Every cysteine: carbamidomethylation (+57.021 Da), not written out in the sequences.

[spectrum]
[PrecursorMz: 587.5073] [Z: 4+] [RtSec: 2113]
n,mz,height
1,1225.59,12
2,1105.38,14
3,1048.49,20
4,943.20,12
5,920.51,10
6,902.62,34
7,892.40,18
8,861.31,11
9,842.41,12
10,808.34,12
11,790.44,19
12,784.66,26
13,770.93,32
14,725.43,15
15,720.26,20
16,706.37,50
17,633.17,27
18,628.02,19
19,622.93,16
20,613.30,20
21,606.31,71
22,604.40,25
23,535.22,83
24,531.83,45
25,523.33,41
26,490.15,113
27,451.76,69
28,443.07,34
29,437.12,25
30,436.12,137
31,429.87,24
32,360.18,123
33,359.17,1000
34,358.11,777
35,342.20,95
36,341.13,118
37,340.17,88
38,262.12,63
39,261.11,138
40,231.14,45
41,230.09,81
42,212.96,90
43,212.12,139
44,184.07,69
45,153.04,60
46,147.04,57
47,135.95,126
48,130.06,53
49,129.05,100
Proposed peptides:
#1 (ac)-KYRNPSNCYGEESNAVCEK, 85%
Modifications: acetylation on the N-terminus; Molecular formula: C96H147N29O36S2; Monoisotopic mass: 2346.0005 Da; Error: -0.2 ppm; Intensity explained: 22%; Bonds covered: 10 of 18; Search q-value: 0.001; Protein match: Alpha-2-macroglobulin (A2M, Q7SIH1); Residues: 271-289; Species: Bos taurus; Measured neutral mass: 2346.000 Da
Ion assignments: 129.05 = y1-H2O | 135.95 = immonium Y | 147.04 = y1 | 436.12 = y3 | 437.12 = y3+i | 451.76 = b7(2+) | 490.15 = b3 | 531.83 = b8(2+) | 535.22 = y4 | 606.31 = y5 | 706.37 = b11(2+) | 720.26 = y6 | 770.93 = b12(2+)

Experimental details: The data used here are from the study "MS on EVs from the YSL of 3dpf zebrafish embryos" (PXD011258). Taxon: Danio rerio. Digestion enzyme: trypsin. Spectra were acquired by HCD fragmentation; the instrument was LTQ Orbitrap. Fragment masses are of low resolution, good to about 0.5 m/z.